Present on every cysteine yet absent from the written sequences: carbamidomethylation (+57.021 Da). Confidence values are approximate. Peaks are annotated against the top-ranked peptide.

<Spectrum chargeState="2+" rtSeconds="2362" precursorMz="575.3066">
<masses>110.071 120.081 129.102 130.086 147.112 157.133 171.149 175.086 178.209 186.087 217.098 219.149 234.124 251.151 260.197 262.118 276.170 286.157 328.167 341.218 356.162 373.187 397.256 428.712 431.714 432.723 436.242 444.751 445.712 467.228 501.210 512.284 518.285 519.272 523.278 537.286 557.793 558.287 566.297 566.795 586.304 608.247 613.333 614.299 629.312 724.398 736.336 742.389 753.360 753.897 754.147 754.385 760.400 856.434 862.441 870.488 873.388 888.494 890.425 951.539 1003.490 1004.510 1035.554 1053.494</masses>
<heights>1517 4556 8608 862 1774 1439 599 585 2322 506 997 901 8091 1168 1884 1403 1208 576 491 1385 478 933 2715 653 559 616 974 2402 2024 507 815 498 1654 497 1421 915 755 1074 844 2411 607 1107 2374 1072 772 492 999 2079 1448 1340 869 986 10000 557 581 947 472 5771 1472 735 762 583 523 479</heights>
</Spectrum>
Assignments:
mz,ion
110.071,immonium H
120.081,immonium F
129.102,y1-18
130.086,y1-17
147.112,y1
234.124,a2
251.151,internal HL
260.197,y2
262.118,b2
276.170,internal FK
373.187,b3-17
397.256,y3
436.242,y7-17(2+)
444.751,y7(2+)
445.712,b7(2+)
467.228,internal TDHL
501.210,internal FTDH
512.284,y4
518.285,y8(2+)
519.272,b4-18
537.286,b4
566.297,precursor-18(2+)
566.795,precursor-17(2+)
613.333,y5
736.336,b6-17
742.389,y6-18
753.360,b6
760.400,y6
870.488,y7-18
873.388,b7-17
888.494,y7
890.425,b7
1003.490,b8
1035.554,y8
Proposed sequence: NFKFTDHLK, probability 99%
Mass error: +0.7 ppm
Intensity explained: 75%
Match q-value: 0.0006
Specificity: one end was not made by the enzyme

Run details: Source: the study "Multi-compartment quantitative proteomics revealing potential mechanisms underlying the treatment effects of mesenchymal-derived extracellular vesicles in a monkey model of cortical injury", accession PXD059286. Organism(s): Macaca mulatta. Sample details: material: depleted plasma; health: cortical injury of primary motor cortex; time: 14 days after injury (before second infusion). Proteins were cut into peptides with trypsin. The mass spectrometer used was Orbitrap Fusion Lumos, with HCD as the fragmentation method.